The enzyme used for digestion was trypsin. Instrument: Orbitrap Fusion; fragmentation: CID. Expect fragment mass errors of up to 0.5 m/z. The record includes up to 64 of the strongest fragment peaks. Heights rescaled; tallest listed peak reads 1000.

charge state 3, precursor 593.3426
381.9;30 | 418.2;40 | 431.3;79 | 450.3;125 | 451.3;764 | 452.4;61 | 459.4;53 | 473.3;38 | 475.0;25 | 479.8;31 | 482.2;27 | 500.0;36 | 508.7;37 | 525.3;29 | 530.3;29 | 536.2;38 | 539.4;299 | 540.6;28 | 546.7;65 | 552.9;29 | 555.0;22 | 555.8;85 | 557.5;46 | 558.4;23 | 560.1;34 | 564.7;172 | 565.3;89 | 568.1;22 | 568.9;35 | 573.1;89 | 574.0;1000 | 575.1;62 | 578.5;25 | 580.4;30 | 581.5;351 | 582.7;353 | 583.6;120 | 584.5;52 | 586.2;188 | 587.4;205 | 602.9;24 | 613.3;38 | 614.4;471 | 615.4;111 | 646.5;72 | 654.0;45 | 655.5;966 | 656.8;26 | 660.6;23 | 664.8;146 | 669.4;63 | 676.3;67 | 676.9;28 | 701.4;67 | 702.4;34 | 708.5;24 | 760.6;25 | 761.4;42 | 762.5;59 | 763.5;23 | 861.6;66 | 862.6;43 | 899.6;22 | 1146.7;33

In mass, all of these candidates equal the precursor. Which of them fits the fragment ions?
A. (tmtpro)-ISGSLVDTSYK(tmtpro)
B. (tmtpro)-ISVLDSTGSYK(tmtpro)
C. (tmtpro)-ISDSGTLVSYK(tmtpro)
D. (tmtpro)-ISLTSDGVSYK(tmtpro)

Option A, (tmtpro)-ISGSLVDTSYK(tmtpro). A count of matched b and y ions gives 9 for A, 5 for B, 5 for C and 6 for D.

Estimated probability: 99%
Matched peaks:
574.0: b9-H2O++
655.5: b10-H2O++
451.3: y1
614.4: y2
582.7: b9++
539.4: b8++
587.4: parent-H2O+++
664.8: b10++
450.3: y5-H2O++
615.4: y2 isotope
565.3: y7++
701.4: y3
861.6: b6
452.4: y1 isotope
762.5: b5
459.4: y5++
862.6: b6 isotope
702.4: y3 isotope
763.5: b5 isotope